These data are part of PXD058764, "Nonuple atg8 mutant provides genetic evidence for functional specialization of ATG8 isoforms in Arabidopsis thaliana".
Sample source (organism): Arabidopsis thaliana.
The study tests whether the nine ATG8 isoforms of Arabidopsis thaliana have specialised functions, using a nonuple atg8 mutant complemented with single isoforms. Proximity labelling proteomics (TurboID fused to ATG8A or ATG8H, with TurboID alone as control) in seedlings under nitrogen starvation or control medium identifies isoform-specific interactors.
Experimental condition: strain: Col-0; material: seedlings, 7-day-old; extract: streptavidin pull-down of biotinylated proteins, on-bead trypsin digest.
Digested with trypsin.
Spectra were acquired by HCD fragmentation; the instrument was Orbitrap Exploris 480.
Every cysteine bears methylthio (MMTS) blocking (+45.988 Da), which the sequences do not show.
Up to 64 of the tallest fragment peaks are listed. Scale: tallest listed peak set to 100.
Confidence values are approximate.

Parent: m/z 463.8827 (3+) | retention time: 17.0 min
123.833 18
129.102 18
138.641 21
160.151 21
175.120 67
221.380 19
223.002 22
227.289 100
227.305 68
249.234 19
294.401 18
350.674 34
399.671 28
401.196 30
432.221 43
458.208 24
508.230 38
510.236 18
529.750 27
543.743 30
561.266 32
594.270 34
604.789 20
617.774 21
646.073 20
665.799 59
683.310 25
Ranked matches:
1. RREEEEEGAER (0.99)
Modified residues: none | Chemical formula: C53H88N20O24 | Calculated monoisotopic mass: 1388.6280 Da | Matched intensity: 34% | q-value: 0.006 | Observed mass: 1388.626 Da | Residues whose order the peaks leave open: R1-E5
Assigned peaks:
ion	m/z
y(1)	175.120
b(5)++	350.674
y(4)	432.221
precursor-NH3+++	458.208
b(8)++	508.230
b(9)++	543.743
y(5)	561.266
b(5)-NH3	683.310